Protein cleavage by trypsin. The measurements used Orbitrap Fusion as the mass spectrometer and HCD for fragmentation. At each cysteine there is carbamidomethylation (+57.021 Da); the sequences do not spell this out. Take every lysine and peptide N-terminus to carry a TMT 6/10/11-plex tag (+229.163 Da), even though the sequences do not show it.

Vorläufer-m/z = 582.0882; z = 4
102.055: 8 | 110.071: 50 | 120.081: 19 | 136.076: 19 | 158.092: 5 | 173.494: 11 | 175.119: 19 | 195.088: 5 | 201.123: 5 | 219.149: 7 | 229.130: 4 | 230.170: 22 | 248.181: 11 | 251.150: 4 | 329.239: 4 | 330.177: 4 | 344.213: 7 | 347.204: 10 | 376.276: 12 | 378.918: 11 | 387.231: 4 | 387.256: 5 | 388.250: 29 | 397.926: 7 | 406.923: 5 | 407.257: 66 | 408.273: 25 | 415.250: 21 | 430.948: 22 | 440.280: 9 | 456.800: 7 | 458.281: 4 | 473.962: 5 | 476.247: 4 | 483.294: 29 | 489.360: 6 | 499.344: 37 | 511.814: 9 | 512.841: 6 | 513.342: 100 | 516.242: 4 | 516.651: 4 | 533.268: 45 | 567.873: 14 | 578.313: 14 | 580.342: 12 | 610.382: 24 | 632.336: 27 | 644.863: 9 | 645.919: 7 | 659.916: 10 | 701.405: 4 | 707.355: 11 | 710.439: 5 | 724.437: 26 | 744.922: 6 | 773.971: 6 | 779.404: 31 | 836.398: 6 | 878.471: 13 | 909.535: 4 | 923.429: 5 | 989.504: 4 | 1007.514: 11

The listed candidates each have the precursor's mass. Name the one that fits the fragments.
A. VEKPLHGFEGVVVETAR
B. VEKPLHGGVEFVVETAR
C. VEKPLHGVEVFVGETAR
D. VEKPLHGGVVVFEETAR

Answer: C
The b and y ion matches total 12 for A, 11 for B, 21 for C and 11 for D.

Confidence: 99%
Fragment ions: y1+ = 175.119 | y3+ = 347.204 | y4+ = 476.247 | y5+ = 533.268 | y6+ = 632.336 | y7+ = 779.404 | y8+ = 878.471 | y9+ = 1007.514 | b1+ = 329.239 | b2+ = 458.281 | b3++ = 408.273 | b4++ = 456.800 | b5++ = 513.342 | b6+++ = 388.250 | b7++ = 610.382 | b7+++ = 407.257 | b8++ = 659.916 | b8+++ = 440.280 | b9++ = 724.437 | b9+++ = 483.294 | b10++ = 773.971 | y1-NH3+ = 158.092 | y2-NH3+ = 229.130 | y3-NH3+ = 330.177 | y5-NH3+ = 516.242 | y9-H2O+ = 989.504 | internal HG = 195.088 | internal LH = 251.150 | imm(E) = 102.055 | imm(H) = 110.071 | imm(F) = 120.081 | intact tag = 230.170
Probably co-isolated: NAYEESLEHLETFKR, charge 4, m/z 581.81; its peaks: b2+ = 415.250 | b3+ = 578.313 | b4+ = 707.355 | b5+ = 836.398 | y5+ = 909.535 | b6+ = 923.429